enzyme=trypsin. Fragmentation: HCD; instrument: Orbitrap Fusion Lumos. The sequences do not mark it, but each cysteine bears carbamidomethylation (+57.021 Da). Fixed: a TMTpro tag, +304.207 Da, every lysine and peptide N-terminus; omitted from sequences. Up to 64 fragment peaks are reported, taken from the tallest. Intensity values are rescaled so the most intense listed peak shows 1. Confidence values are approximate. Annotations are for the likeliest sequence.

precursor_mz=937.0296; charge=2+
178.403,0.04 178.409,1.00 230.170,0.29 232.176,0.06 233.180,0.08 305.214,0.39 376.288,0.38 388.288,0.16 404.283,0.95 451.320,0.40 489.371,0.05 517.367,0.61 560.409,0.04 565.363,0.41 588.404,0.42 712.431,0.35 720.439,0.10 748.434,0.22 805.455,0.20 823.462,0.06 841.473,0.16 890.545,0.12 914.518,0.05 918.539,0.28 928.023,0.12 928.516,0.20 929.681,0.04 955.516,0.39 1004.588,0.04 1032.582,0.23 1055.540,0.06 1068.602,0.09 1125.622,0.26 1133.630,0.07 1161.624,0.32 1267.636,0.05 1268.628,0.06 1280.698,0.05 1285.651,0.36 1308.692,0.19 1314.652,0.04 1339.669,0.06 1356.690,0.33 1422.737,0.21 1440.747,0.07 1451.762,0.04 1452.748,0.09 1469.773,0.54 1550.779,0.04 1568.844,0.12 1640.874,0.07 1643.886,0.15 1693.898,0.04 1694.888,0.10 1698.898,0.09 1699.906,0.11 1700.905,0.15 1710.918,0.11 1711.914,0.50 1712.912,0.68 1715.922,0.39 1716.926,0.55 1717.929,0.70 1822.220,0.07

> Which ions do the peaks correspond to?
y1+ +K at 451.320, y2+ +N at 565.363, y3+ +F at 712.431, y4+ +E at 841.473, y5+ +N at 955.516, y6+ +L at 1068.602, y7+ +G at 1125.622, y8+ +C at 1285.651, y9+ +A at 1356.690, y10+ +L at 1469.773, b1+ +V at 404.283, b2+ +L at 517.367, b3+ +A at 588.404, b4+ +C at 748.434, b5+ +G at 805.455, b6+ +L at 918.539, b7+ +N at 1032.582, b8+ +E at 1161.624, b9+ +F at 1308.692, b10+ +N at 1422.737, y4-H2O+ at 823.462, y8-H2O+ at 1267.636, y8-NH3+ at 1268.628, y9-NH3+ at 1339.669, y10-H2O+ at 1451.762, y10-NH3+ at 1452.748, a1+ at 376.288, a2+ at 489.371, a3+ at 560.409, a4+ at 720.439, a6+ at 890.545, a7+ at 1004.588, a8+ at 1133.630, a9+ at 1280.698, p-H2O++ at 928.023, p-NH3++ at 928.516, cleaved tag at 305.214

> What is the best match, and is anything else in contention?
VLACGLNEFNK
Match confidence: 99%

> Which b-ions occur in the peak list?
b1, b2, b3, b4, b5, b6, b7, b8, b9 and b10.